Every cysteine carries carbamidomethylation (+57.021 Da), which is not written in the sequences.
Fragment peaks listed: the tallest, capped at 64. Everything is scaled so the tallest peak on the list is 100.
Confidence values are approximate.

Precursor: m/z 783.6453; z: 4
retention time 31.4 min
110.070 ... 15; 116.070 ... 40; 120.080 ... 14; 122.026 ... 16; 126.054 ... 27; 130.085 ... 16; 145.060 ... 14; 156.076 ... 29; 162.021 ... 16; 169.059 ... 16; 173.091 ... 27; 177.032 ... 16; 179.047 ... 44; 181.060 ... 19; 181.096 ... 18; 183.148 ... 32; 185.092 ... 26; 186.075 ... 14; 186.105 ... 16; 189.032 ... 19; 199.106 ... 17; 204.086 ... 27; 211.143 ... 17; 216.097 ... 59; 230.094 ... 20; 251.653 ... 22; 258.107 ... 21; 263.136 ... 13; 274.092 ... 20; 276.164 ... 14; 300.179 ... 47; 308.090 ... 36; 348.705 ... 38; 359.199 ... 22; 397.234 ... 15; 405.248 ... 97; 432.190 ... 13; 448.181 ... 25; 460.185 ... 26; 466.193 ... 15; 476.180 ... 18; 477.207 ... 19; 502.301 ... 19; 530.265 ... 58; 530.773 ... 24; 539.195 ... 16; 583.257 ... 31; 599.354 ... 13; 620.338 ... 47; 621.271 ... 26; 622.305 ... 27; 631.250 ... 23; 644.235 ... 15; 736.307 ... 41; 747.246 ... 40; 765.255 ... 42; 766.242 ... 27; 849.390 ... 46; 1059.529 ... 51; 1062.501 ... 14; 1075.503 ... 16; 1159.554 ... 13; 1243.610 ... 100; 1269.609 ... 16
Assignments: 276.164 y(2) +TR | 736.307 y(6) | 849.390 y(7) +L | 1059.529 y(9) +PI | 530.265 y(9)++ | 1243.610 y(11) +PS | 622.305 y(11)++ | 1062.501 y(19)++ | 1159.554 y(21)++ +PP | 216.097 b(2) +SQ | 620.338 b(6) | 405.248 internal-PPPL | 502.301 internal-PPPLP | 599.354 internal-PPPLPP
Proposed peptides:
* SQPPPLPPPPPPAQETQEPSPILDSEETR, good
PTMs: none
Elemental formula: C138H215N35O48
Calculated mass: 3130.5459 Da
Error: +2.0 ppm
Cleavages seen: 9 of 28
From protein: Drebrin (DBN1, Q16643)
Residues: 362-390

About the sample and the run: Organism(s): Homo sapiens. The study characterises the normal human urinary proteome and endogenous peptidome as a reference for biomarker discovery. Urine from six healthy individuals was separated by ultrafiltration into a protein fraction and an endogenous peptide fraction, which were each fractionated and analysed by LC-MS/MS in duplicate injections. Experimental condition: material: urine; clinical group: healthy; extract: endogenous peptide fraction (ultrafiltrate); fraction: fraction 6; method: LC-MS/MS, Q Exactive. Fragmentation was done with HCD.